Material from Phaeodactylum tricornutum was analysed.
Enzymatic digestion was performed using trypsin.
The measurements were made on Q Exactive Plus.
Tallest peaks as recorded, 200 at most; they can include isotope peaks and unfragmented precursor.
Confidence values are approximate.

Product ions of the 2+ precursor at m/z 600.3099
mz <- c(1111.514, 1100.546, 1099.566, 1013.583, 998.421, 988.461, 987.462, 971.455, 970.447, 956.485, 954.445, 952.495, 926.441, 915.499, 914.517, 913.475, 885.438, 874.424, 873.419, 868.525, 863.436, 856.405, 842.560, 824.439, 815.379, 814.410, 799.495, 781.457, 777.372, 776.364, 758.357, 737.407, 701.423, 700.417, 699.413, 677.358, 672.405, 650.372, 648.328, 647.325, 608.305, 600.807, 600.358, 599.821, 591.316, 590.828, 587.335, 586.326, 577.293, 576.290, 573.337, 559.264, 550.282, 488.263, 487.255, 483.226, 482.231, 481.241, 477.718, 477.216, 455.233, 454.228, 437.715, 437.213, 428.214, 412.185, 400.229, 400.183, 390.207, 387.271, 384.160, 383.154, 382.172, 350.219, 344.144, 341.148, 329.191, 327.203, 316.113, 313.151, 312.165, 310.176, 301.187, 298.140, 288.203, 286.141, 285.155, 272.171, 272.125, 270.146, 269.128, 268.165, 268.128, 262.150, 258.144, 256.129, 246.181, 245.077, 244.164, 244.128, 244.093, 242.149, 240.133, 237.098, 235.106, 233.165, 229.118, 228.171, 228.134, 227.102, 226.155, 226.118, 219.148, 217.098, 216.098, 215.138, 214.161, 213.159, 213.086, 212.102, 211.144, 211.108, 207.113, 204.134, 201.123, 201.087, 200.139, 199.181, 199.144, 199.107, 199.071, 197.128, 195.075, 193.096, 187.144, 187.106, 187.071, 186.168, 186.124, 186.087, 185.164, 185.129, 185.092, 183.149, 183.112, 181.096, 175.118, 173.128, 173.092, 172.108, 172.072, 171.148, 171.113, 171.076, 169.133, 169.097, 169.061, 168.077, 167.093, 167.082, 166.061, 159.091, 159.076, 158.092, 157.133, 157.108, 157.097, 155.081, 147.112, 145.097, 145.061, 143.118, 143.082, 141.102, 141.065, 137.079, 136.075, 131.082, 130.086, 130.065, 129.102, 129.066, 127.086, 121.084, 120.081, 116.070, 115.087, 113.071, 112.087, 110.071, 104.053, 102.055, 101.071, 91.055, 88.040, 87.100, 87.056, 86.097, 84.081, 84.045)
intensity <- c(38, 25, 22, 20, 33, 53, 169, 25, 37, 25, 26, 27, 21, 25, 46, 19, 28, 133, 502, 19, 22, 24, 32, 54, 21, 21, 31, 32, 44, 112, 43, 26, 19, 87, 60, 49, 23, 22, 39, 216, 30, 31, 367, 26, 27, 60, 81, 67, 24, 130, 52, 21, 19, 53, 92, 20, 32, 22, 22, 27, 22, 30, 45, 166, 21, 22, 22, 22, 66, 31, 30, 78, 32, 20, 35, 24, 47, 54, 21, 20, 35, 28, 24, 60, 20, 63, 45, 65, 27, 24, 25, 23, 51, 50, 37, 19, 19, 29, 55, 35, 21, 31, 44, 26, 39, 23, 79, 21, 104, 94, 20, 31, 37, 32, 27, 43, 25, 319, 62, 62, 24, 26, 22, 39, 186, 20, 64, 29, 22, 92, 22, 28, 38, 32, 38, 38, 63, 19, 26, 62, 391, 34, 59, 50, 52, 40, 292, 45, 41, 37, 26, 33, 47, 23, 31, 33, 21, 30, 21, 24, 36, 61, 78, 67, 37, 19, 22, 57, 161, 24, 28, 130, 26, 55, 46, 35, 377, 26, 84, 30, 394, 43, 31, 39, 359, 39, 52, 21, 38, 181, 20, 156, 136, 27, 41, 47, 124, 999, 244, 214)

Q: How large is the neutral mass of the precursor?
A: From (m/z − 1.00728) × 2 we get 1198.605 Da.

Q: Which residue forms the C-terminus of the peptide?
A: Arginine (R).

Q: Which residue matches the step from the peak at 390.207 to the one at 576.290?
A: That is a gap of 186.083, so it matches tryptophan (W) (residue mass 186.079).

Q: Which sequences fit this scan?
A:
1. VLNPEAWQSR (0.99)

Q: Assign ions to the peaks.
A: 84.05 [imm. E-H2O]; 86.10 [imm. L/I]; 87.06 [imm. N]; 87.10 [imm. L/I M+1]; 101.07 [imm. Q]; 102.06 [imm. E]; 112.09 [imm. R-NH3]; 157.11 [y1-H2O]; 158.09 [y1-NH3]; 159.09 [imm. W]; 175.12 [y1]; 185.16 [a2]; 186.17 [a2 M+1]; 213.16 [b2]; 214.16 [b2 M+1]; 262.15 [y2]; 298.14 [int PEA]; 310.18 [b3-NH3]; 327.20 [b3]; 390.21 [y3]; 437.21 [y7++]; 437.72 [y7++ M+1]; 454.23 [int LNPE]; 559.26 [y4-NH3]; 576.29 [y4]; 577.29 [y4 M+1]; 647.33 [y5]; 648.33 [y5 M+1]; 758.36 [y6-H2O]; 776.36 [y6]; 777.37 [y6 M+1]; 873.42 [y7]; 874.42 [y7 M+1]; 987.46 [y8]; 988.46 [y8 M+1]; 1100.55 [y9]

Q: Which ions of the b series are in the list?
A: b2 and b3.

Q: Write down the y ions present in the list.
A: y1, y2, y3, y4, y5, y6, y7, y8 and y9.